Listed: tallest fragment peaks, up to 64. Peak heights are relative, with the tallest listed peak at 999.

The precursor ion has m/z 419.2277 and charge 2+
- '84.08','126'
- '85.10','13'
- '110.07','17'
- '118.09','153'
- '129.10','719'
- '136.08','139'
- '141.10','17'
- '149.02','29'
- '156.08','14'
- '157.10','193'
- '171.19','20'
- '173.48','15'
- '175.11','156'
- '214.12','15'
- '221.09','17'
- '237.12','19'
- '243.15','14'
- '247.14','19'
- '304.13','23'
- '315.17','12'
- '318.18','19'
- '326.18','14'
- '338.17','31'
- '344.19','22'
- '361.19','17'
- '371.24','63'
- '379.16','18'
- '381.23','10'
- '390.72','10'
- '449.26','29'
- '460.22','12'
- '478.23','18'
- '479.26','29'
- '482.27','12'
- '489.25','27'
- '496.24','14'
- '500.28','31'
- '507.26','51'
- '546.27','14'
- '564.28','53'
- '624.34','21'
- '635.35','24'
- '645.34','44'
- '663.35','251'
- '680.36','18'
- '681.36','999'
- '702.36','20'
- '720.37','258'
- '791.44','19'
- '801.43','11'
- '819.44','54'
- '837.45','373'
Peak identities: 84.08 imm. K-NH3; 118.09 y_1; 129.10 a_2; 136.08 imm. Y; 157.10 b_2; 175.11 y_2; 214.12 b_3; 221.09 int. YG; 243.15 int. GKG; 338.17 y_3; 344.19 int. GKGT; 379.16 int. GTYG; 381.23 b_5-H2O; 390.72 y_8 2+; 478.23 y_5-H2O; 482.27 b_6-H2O; 496.24 y_5; 500.28 b_6; 624.34 y_6; 635.35 a_7; 645.34 b_7-H2O; 663.35 b_7; 681.36 y_7; 702.36 b_8-H2O; 720.37 b_8; 837.45 precursor
Best match: GVGKGTYGV, probability 99%
Mods: none; Formula: C37H60N10O12; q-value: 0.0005; From protein: WD repeat-containing protein 7 (WDR7, Q9Y4E6); Neutral mass: 836.441 Da

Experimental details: Species sampled: Homo sapiens. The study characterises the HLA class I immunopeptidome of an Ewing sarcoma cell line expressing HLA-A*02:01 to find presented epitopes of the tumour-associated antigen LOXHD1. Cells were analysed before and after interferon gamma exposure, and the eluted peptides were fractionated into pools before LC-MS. The spectra come from peptides that were not subjected to protease digestion. Instrument of acquisition: Orbitrap Fusion.